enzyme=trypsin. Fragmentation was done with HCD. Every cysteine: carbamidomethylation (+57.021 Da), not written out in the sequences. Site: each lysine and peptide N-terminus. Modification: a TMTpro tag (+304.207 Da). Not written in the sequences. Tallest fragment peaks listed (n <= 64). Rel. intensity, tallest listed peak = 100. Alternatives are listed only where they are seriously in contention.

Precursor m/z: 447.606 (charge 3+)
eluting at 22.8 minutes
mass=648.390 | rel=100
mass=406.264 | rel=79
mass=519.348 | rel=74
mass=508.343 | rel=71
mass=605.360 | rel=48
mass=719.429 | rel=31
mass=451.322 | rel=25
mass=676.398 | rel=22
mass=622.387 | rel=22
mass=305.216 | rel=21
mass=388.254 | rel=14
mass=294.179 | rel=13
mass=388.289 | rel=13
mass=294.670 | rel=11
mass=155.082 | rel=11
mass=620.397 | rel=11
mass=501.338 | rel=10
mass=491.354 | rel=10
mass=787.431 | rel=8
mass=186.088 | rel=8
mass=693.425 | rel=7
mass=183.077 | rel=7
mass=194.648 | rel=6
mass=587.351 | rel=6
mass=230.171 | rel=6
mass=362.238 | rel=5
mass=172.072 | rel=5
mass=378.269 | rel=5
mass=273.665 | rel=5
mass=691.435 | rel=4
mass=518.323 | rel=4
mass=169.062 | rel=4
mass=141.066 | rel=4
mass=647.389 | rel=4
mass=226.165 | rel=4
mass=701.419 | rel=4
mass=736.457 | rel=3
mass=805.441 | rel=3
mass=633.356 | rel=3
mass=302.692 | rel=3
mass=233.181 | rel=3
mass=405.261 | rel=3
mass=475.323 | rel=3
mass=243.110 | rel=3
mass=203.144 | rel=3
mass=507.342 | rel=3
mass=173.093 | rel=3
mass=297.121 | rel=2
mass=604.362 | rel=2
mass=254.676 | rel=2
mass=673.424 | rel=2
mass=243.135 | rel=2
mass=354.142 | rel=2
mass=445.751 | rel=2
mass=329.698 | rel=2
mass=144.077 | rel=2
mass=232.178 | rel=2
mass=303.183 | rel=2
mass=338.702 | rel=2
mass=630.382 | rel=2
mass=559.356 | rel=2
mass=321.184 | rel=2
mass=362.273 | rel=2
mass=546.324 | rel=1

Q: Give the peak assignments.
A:
m/z 648.39: b3
m/z 406.26: b1
m/z 519.35: b2
m/z 508.34: y2
m/z 605.36: y3-NH3
m/z 719.43: b4
m/z 451.32: y1
m/z 676.40: y4-NH3
m/z 622.39: y3
m/z 305.22: tag ion
m/z 620.40: a3
m/z 501.34: b2-H2O
m/z 491.35: a2
m/z 186.09: int AN
m/z 693.43: y4
m/z 172.07: int NG
m/z 378.27: a1
m/z 691.44: a4
m/z 226.17: y1(2+)
m/z 701.42: b4-H2O
m/z 805.44: y5-NH3
m/z 243.11: int ANG
m/z 254.68: y2(2+)
m/z 243.14: int IE
m/z 144.08: int NG-CO
m/z 303.18: y3-NH3(2+)
m/z 338.70: y4-NH3(2+)
m/z 630.38: b3-H2O

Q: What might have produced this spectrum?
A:
* TIEANGK - 99%